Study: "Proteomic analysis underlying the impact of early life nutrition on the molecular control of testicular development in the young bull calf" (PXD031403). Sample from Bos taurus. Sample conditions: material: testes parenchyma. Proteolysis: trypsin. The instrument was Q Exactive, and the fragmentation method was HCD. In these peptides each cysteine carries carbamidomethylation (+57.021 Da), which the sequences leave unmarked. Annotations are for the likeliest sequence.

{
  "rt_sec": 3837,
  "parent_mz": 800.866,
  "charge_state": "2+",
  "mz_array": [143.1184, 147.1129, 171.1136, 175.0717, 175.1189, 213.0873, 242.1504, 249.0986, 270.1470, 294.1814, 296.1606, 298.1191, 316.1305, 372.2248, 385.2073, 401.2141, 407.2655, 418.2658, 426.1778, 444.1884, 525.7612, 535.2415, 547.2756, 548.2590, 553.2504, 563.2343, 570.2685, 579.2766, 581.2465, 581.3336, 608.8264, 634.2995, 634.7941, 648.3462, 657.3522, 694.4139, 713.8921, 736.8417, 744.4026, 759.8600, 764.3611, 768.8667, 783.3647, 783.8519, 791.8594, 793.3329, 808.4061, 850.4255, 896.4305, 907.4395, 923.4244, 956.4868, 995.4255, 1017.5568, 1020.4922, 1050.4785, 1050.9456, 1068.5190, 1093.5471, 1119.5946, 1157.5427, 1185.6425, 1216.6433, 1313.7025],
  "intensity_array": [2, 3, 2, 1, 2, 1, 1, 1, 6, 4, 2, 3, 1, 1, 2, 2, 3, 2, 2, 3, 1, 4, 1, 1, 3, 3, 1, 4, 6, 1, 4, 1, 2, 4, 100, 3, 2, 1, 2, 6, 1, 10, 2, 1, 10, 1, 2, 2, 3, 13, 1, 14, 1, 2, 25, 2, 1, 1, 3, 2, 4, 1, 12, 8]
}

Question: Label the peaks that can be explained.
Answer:
175.1189 y1
401.2141 y3
548.2590 y4
808.4061 y6
923.4244 y7
1020.4922 y8
1157.5427 y9
579.2766 y9²⁺
316.1305 b2
444.1884 b3
581.2465 b4
793.3329 b6
744.4026 y6-CH4SO
956.4868 y8-CH4SO
1093.5471 y9-CH4SO
547.2756 y9-CH4SO²⁺
570.2685 y9-H2O²⁺
634.2995 y10-H2O²⁺
634.7941 y10-NH3²⁺
298.1191 b2-H2O
426.1778 b3-H2O
563.2343 b4-H2O
553.2504 a4
768.8667 parent-CH4SO²⁺
791.8594 parent-H2O²⁺

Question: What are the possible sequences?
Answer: EWQHPDLFM(ox)PER - confident
Looks chimeric with: SSLPPVLGTESDATVK, 2+, precursor 800.93. Ions: y1 147.1129, b2 175.0717, b4 385.2073, y4 418.2658, b6 581.3336, b7 694.4139, y9 907.4395, y11 1119.5946, y12 1216.6433, y13 1313.7025